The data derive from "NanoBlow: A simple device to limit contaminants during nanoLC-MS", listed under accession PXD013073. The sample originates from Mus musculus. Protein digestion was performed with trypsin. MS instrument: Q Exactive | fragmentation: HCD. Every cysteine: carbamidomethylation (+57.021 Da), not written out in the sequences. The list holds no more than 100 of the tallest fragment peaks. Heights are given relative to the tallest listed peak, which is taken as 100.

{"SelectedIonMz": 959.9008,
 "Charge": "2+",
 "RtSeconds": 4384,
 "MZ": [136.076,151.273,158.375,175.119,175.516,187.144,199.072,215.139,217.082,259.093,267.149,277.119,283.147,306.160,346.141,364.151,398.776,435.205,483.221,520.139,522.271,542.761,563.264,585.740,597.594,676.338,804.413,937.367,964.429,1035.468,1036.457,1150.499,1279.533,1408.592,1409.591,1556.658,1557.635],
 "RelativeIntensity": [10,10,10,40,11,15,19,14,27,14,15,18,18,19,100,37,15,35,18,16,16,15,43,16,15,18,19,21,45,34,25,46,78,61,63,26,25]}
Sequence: DTFFEEDACQLQEMR - 0.99
Theoretical neutral mass: 1917.7873 Da | Bond coverage: 13 of 14 | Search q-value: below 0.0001 | From protein: Microtubule cross-linking factor 3 (Mtcl3, Q6NZL0) | Location: 380-394 | Protein's organism: Mus musculus | Observed mass: 1917.787 Da
Peak labels:
m/z 175.12: y1 +R
m/z 306.16: y2 +M
m/z 435.21: y3 +E
m/z 563.26: y4 +Q
m/z 676.34: y5 +L
m/z 804.41: y6 +Q
m/z 964.43: y7 +C
m/z 1035.47: y8 +A
m/z 1150.50: y9 +D
m/z 1279.53: y10 +E
m/z 1408.59: y11 +E
m/z 217.08: b2 +DT
m/z 364.15: b3 +F
m/z 199.07: b2-H2O
m/z 346.14: b3-H2O
m/z 937.37: b8-H2O
m/z 259.09: EE internal
m/z 277.12: FE internal
m/z 1409.59: y11 M+1